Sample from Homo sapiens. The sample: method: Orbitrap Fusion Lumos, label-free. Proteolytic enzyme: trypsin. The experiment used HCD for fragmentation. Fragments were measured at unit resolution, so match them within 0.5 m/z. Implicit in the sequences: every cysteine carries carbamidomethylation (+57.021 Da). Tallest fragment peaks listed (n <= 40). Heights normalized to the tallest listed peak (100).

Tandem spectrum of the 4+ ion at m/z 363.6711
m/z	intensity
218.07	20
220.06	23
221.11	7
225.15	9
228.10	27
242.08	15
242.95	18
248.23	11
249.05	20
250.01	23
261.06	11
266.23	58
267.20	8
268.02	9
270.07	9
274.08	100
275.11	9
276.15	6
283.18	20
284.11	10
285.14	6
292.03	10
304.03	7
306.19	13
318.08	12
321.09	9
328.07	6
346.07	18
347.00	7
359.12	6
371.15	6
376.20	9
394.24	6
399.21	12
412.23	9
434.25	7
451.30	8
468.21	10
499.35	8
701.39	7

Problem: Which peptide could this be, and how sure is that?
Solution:
- HQQGQGDDSSHKK (confident, 99%)

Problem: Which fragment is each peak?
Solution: {"412.23": "y3", "499.35": "y4", "701.39": "y6", "292.03": "y8³⁺", "266.23": "b2", "451.30": "b4", "249.05": "b2-NH3", "468.21": "b9-H2O²⁺", "376.20": "b7²⁺ or b3-H2O"}

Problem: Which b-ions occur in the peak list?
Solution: b2 and b4.

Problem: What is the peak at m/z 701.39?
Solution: The ion at m/z 701.39 is y6, corresponding to the last 6 residues (DSSHKK), charge 1+.

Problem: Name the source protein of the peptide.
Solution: Dual specificity tyrosine-phosphorylation-regulated kinase 1A (DYRK1A, Q13627), residues 119 to 131.